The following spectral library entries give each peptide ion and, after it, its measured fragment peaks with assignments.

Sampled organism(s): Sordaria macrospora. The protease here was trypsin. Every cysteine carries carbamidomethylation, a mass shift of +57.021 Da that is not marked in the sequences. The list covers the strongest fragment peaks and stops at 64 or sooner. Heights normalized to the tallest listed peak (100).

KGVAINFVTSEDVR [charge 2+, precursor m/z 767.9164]
-----
110.070 | 4
129.102 | 17
141.102 | 6
155.118 | 3
169.097 | 2 b2-NH3
175.119 | 14 y1
183.149 | 3
228.134 | 7 IN internal
257.161 | 5 y2-NH3
257.198 | 3 a3
267.181 | 6 b3-H2O
268.166 | 2 b3-NH3
272.126 | 3
272.176 | 4
274.187 | 100 y2
285.191 | 11 b3
300.170 | 3
317.175 | 3
328.235 | 5 a4
338.219 | 3 b4-H2O
341.218 | 3 GVAI internal
356.228 | 19 b4
371.238 | 4
387.152 | 3
389.214 | 5 y3
424.291 | 2
441.318 | 14 a5
446.211 | 5
469.312 | 23 b5
500.236 | 3
519.289 | 3
566.329 | 4 b6-NH3
583.356 | 5 b6
605.288 | 6 y5
638.339 | 2
658.317 | 3
667.826 | 13
686.312 | 3
706.338 | 23 y6
730.427 | 7 b7
735.389 | 50
805.408 | 28 y7
829.511 | 8
830.455 | 3
848.474 | 12
889.433 | 13
930.536 | 4 b9
952.472 | 28 y8
1004.561 | 3
1026.485 | 3
1049.492 | 5 y9-NH3
1066.516 | 71 y9
1120.586 | 4
1179.601 | 35 y10
1234.613 | 3
1235.612 | 10
1243.634 | 3 b12-H2O
1244.620 | 2 b12-NH3
1250.637 | 34 y11
1261.640 | 41 b12
1330.688 | 3
1349.719 | 6
1406.722 | 26 y13
1516.811 | 17
-----
Match probability: 0.99